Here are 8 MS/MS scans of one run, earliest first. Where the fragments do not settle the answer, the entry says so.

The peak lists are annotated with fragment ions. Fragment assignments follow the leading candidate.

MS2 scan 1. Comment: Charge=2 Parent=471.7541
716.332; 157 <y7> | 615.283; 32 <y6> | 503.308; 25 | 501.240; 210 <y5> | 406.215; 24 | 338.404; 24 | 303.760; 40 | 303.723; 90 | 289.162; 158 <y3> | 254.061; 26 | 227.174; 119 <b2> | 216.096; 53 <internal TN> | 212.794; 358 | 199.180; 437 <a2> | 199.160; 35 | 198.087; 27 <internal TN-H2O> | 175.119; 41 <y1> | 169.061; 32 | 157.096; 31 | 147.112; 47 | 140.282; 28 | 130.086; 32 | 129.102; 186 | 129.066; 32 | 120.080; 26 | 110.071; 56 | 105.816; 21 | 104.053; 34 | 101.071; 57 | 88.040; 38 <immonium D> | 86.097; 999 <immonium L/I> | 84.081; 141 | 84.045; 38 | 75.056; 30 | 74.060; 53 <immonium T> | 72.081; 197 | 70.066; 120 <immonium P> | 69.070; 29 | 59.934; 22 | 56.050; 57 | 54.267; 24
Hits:
1. IITNPDGGR 98%
Calculated monoisotopic mass: 941.4930 Da
Precursor mass error: +0.6 ppm
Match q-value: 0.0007
Taxon: Fructobacillus tropaeoli
Observed mass: 941.494 Da

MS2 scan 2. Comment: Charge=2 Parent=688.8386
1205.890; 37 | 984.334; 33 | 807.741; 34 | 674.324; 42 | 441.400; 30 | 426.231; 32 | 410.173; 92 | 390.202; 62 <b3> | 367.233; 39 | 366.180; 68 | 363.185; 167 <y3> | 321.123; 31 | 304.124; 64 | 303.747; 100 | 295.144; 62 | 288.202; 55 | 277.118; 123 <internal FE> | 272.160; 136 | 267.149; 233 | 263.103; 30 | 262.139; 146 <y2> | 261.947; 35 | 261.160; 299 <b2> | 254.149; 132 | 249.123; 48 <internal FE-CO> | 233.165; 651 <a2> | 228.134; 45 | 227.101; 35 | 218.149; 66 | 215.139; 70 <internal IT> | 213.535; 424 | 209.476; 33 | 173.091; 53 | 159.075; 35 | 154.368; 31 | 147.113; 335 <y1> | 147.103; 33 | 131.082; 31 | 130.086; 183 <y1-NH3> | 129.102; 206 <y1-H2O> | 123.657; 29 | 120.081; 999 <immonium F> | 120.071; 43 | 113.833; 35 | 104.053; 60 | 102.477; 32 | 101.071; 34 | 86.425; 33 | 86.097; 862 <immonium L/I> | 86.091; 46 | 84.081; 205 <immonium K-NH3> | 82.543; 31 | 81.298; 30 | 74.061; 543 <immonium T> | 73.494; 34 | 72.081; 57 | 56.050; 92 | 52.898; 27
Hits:
1. LFETSHDAITDK 90%
Calculated monoisotopic mass: 1375.6620 Da
Precursor mass error: +0.5 ppm
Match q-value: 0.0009
Observed mass: 1375.663 Da

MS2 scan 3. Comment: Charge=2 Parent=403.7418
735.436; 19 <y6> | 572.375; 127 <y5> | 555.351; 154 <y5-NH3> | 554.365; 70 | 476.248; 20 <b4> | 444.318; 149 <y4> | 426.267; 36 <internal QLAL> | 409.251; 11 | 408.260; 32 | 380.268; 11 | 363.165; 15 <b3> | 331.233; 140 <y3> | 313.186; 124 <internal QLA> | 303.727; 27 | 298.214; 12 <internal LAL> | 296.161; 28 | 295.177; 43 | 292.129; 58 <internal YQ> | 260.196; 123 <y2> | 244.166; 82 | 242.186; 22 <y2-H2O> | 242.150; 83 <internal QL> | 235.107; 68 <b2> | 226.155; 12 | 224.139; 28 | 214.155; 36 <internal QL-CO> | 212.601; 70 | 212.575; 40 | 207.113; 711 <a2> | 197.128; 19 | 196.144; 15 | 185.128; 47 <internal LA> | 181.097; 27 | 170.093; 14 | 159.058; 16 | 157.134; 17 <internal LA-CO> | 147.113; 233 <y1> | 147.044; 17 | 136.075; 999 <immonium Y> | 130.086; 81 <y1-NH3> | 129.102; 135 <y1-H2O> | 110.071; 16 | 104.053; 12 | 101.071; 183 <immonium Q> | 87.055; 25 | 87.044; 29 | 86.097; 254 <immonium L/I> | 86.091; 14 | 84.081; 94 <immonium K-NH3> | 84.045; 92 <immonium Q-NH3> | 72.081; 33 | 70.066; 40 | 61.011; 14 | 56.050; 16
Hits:
1. AYQLALK 99%
Calculated monoisotopic mass: 805.4698 Da
Precursor mass error: -0.9 ppm
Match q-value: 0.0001
Taxon: Fructobacillus tropaeoli
Observed mass: 805.469 Da

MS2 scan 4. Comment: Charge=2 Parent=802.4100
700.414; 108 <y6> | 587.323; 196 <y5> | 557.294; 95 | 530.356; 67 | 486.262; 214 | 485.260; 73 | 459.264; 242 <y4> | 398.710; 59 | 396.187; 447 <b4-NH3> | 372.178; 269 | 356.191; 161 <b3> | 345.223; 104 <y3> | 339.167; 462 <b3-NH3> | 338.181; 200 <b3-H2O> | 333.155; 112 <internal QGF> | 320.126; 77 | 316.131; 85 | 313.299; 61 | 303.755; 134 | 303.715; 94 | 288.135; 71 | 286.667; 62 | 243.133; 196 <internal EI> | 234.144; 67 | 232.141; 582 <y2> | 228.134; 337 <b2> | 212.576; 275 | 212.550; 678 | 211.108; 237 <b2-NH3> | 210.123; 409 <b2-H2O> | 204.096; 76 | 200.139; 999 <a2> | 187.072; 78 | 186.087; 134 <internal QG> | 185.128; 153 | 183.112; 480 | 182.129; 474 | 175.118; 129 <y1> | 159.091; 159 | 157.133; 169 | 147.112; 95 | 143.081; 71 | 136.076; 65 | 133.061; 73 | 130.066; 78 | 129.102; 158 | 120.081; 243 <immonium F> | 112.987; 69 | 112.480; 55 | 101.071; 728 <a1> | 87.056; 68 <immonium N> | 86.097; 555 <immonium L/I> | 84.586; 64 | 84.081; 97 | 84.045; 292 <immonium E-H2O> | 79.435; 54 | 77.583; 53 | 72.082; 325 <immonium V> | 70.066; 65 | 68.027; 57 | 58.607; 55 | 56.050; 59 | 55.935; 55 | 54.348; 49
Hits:
1. QVQGFNTEIQNIGR 99%
Calculated monoisotopic mass: 1602.8114 Da
Precursor mass error: -3.7 ppm
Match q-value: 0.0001
Observed mass: 1602.805 Da

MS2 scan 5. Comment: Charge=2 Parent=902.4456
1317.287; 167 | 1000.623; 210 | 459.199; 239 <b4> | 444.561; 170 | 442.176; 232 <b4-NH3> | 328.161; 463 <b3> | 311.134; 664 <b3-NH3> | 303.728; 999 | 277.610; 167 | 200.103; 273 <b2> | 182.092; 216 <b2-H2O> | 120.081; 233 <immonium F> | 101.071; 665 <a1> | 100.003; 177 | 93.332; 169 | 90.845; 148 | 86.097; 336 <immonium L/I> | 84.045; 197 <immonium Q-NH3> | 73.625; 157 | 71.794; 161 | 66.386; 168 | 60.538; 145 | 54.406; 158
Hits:
1. QAQMIFQDPQASLNGR 60%
Observed mass: 1802.877 Da

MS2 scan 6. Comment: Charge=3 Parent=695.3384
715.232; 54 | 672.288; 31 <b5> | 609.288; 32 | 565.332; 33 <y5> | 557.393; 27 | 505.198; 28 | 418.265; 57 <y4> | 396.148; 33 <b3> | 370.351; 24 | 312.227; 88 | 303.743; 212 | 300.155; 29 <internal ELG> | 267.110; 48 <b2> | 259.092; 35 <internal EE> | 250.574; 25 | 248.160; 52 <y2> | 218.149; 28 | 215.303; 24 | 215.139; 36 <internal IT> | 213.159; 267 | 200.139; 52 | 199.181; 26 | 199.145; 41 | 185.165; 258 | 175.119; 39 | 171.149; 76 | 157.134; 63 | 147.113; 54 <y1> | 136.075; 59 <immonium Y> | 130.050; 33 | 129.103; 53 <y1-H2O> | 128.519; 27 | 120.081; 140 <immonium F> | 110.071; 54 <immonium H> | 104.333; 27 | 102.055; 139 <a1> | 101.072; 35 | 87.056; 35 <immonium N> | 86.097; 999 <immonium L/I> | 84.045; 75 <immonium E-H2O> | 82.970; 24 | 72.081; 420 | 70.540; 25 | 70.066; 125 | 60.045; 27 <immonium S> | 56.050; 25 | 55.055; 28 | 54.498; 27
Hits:
1. EHEYIEELGSANFFGITK 90%
Calculated monoisotopic mass: 2082.9898 Da
Precursor mass error: +1.7 ppm
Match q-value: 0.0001
Observed mass: 2082.993 Da

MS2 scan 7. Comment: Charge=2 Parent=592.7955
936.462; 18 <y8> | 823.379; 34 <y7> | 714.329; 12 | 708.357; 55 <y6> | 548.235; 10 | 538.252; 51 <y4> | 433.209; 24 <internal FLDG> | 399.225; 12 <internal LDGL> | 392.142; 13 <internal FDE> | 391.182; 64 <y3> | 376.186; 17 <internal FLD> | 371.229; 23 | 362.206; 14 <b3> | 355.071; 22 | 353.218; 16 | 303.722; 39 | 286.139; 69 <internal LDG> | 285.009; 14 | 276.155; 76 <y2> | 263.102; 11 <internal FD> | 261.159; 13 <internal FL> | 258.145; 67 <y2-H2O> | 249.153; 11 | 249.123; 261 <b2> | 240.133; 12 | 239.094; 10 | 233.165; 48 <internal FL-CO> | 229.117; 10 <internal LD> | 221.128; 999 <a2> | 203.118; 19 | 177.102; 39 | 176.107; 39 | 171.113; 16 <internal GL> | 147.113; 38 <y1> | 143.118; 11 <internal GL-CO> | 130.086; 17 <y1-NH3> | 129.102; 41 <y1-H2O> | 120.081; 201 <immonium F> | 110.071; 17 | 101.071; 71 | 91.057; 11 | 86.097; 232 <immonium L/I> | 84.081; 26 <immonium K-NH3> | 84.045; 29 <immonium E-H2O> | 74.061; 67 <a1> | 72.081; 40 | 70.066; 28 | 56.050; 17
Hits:
1. TFLDGLFDEK 99%
Calculated monoisotopic mass: 1183.5761 Da
Precursor mass error: +0.3 ppm
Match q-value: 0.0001
Observed mass: 1183.576 Da

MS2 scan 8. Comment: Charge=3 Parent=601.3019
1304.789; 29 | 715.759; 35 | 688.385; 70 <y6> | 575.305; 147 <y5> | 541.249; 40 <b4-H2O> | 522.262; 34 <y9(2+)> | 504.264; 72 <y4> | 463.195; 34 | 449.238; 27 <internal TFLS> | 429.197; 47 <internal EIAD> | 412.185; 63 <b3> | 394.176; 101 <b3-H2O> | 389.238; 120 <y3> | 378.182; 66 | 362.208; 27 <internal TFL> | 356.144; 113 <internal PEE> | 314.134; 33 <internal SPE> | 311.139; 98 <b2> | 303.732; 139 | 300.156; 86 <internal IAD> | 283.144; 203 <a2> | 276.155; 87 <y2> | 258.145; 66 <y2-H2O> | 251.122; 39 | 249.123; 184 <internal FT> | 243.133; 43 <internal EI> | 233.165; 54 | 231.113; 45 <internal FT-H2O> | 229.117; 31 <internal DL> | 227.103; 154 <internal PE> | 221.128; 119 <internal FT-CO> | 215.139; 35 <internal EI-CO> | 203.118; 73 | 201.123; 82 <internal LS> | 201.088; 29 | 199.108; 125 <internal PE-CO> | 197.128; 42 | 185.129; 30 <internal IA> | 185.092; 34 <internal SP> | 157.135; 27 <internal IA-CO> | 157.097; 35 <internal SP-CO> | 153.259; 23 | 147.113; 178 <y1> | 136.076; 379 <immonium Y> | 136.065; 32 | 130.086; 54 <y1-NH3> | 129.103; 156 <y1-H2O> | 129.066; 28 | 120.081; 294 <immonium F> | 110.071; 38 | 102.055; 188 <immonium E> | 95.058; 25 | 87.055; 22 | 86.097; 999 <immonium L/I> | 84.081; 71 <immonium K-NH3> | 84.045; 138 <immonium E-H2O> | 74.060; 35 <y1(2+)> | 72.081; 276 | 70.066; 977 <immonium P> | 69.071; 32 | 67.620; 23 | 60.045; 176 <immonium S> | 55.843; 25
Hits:
1. YFTFLSPEEIADLEK 99%
Calculated monoisotopic mass: 1800.8822 Da
Precursor mass error: +0.9 ppm
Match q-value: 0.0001
Taxon: Fructobacillus tropaeoli
Observed mass: 1800.884 Da

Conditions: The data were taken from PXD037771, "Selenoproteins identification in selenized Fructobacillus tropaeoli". The sample is from Fructobacillus tropaeoli. Protein cleavage by trypsin. The spectra come from Q Exactive HF, and fragmentation was by HCD.